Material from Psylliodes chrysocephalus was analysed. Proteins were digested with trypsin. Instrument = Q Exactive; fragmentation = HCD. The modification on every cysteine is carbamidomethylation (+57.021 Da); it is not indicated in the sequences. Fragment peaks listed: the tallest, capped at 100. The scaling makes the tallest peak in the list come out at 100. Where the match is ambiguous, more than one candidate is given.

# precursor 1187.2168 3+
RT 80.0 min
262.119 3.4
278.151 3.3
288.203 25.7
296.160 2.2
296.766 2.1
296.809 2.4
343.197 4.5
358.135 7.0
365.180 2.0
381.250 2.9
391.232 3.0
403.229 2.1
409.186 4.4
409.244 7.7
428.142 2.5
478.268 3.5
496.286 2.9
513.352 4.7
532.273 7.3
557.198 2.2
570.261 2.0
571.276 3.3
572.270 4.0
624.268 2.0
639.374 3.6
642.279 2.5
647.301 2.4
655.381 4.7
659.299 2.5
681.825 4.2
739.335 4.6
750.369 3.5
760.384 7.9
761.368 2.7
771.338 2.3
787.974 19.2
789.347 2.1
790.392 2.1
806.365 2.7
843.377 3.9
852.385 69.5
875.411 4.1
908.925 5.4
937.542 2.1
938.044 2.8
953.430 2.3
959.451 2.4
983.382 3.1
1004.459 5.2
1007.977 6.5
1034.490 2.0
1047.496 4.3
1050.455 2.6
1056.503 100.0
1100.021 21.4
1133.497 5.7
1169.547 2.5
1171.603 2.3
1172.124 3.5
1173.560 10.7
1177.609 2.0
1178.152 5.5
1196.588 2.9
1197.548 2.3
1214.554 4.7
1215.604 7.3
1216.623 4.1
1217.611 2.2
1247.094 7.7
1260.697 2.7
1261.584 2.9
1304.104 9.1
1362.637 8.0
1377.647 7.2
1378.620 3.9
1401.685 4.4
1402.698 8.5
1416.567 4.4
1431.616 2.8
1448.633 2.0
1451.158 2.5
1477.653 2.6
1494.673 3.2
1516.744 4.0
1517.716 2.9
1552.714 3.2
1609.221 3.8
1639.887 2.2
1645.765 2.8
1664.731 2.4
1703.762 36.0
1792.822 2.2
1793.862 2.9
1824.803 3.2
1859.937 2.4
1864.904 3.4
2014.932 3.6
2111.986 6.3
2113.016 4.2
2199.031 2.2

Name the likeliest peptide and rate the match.
TIQNDSFFNFFSPPTIPEDTKEEDLDEDLR (almost certain, 99%)

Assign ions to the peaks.
262.119 = FN internal, 278.151 = PPT-H2O internal, 288.203 = y2, 296.160 = PPT internal, 343.197 = b3, 358.135 = QND internal, 403.229 = y3, 409.186 = FFN internal, 409.244 = PPTI internal, 532.273 = y4, 571.276 = PEDTK internal, 572.270 = b5, 642.279 = b6-NH3, 647.301 = y5, 659.299 = b6, 681.825 = y11++, 739.335 = y12++, 760.384 = y6, 789.347 = b7-NH3, 806.365 = b7, 843.377 = y14-H2O++, 852.385 = y14++, 875.411 = y7, 908.925 = y15++, 953.430 = b8, 959.451 = y16++, 1004.459 = y8, 1007.977 = y17++, 1047.496 = y18-H2O++, 1050.455 = b9-NH3, 1056.503 = y18++, 1100.021 = y19++, 1133.497 = y9, 1173.560 = y20++, 1214.554 = b10, 1247.094 = y21++, 1261.584 = y10, 1304.104 = y22++, 1362.637 = y11, 1377.647 = y23++, 1431.616 = b12-NH3, 1448.633 = b12, 1451.158 = y24++, 1477.653 = y12, 1494.673 = y25++, 1609.221 = y27++, 1664.731 = y28-NH3++, 1703.762 = y14, 2014.932 = y17, 2111.986 = y18, 2199.031 = y19